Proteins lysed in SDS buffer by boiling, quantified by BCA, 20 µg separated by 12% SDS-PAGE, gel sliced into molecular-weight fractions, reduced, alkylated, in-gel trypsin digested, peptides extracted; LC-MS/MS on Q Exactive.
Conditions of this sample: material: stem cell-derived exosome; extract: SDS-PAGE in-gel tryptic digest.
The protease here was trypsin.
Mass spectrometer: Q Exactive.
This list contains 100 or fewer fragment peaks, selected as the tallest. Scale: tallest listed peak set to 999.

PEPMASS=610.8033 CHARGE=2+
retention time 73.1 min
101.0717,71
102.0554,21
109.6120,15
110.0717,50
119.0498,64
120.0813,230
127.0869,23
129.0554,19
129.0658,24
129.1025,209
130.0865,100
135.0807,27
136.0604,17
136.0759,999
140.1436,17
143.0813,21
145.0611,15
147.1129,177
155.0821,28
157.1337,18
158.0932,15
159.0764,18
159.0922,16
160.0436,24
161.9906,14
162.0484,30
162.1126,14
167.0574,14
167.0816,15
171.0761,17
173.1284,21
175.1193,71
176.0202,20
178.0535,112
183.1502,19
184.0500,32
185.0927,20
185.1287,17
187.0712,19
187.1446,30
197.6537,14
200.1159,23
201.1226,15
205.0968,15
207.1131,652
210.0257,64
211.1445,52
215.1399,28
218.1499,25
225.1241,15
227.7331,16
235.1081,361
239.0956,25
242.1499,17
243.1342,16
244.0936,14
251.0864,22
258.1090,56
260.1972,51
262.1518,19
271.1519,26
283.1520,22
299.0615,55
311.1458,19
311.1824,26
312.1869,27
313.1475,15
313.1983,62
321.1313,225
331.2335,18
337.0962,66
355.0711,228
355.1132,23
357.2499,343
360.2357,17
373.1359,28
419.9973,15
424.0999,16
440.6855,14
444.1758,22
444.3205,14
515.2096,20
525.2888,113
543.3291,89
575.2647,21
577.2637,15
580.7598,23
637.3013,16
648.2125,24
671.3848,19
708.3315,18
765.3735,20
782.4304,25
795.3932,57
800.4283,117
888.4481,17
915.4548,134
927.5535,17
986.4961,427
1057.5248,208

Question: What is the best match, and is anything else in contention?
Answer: YAADEQWPLK, 99%

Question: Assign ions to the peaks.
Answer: 101.07 [imm(Q)] | 102.06 [imm(E)] | 129.10 [y1-H2O+] | 130.09 [y1-NH3+] | 136.08 [imm(Y)] | 143.08 [int(AA)] | 147.11 [y1+] | 159.08 [int(AD-CO)] | 159.09 [imm(W)] | 183.15 [int(PL-CO)] | 187.07 [int(AD)] | 207.11 [a2+] | 211.14 [int(PL)] | 235.11 [b2+] | 258.11 [int(EQ)] | 260.20 [y2+] | 357.25 [y3+] | 373.14 [int(DEQ)] | 444.18 [int(ADEQ)] | 543.33 [y4+] | 671.38 [y5+] | 800.43 [y6+] | 915.45 [y7+] | 986.50 [y8+] | 1057.52 [y9+]

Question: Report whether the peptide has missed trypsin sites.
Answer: None present.

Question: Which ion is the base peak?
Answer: The annotation at m/z 136.0759 is imm(Y), which stands for the immonium ion of tyrosine.

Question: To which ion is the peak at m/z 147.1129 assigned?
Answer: The peak at m/z 147.1129 is the ion y1+, which here means the last residue (K), charge 1+.